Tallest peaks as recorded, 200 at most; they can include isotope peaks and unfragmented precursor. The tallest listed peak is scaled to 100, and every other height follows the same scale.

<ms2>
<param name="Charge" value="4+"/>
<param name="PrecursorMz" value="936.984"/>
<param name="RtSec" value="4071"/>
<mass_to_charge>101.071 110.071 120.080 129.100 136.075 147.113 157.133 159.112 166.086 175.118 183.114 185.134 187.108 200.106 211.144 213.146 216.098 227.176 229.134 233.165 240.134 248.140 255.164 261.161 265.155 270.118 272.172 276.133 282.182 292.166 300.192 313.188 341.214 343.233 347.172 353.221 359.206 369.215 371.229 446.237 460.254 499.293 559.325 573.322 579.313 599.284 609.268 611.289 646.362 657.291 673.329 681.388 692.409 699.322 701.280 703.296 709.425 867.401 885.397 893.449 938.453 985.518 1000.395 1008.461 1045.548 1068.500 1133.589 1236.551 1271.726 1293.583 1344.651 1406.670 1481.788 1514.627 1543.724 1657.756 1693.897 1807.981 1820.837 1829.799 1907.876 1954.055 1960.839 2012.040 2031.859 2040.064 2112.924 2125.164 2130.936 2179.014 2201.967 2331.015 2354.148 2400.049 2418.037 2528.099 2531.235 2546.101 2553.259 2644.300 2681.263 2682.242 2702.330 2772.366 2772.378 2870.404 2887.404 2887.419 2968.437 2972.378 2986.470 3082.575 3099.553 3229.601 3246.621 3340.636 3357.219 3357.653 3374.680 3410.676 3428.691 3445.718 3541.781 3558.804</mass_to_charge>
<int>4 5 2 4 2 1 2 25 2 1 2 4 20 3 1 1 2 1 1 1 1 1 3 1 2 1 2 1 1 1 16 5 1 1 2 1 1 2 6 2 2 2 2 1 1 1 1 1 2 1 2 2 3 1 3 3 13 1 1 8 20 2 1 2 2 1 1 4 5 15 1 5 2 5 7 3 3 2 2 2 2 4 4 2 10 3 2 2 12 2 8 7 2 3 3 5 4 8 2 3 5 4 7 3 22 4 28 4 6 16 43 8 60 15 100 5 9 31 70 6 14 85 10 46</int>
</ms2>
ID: SVLAQFLVDAGIRPVSIASYNHLGNNDGYNLSSPR
Confidence in the match: 99%
Mods: none; Formula: C165H258N48O52; Bond coverage: 25 of 34; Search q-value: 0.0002; Residues whose order the peaks leave open: S1-V2, A10-G11, R13-V15, S16-A18, G28-N30
Fragment assignments: 3246.621 [y30] | 3445.718 [y32] | 3374.680 [y31] | 3099.553 [y29] | 3558.804 [y33] | 2986.470 [y28] | 3357.653 [y31-NH3] | 2887.404 [y27] | 159.112 [a2] | 2772.378 [y26] | 187.108 [b2] | 300.192 [b3] | 3229.601 [y30-NH3] | 1293.583 [y12] | 3428.691 [y32-NH3] | 3541.781 [y33-NH3] | 893.449 [y8] | 1543.724 [y14] | 371.229 [b4] | 2968.437 [y28-H2O] | 1406.670 [y13] | 313.188 [LAQ internal] | 110.071 [H immonium] | 101.071 [Q immonium] | 2531.235 [y23] | 2870.404 [y27-NH3] | 1236.551 [y11] | 2644.300 [y24] | 1657.756 [y15] | 1907.876 [y17] | 120.080 [F immonium] | 1008.461 [y9] | 646.362 [b6] | 446.237 [y4] | 2179.014 [y20] | 460.254 [LAQF internal] | 559.325 [y5] | 272.172 [y2] | 1820.837 [y16] | 347.172 [AQF internal] | 136.075 [Y immonium] | 499.293 [b5] | 353.221 [b4-H2O] | 359.206 [y3] | 282.182 [b3-H2O] | 248.140 [QF-CO internal] | 276.133 [QF internal] | 343.233 [a4] | 261.161 [FL internal] | 233.165 [FL-CO internal] | 175.118 [y1]

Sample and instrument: Digest: trypsin.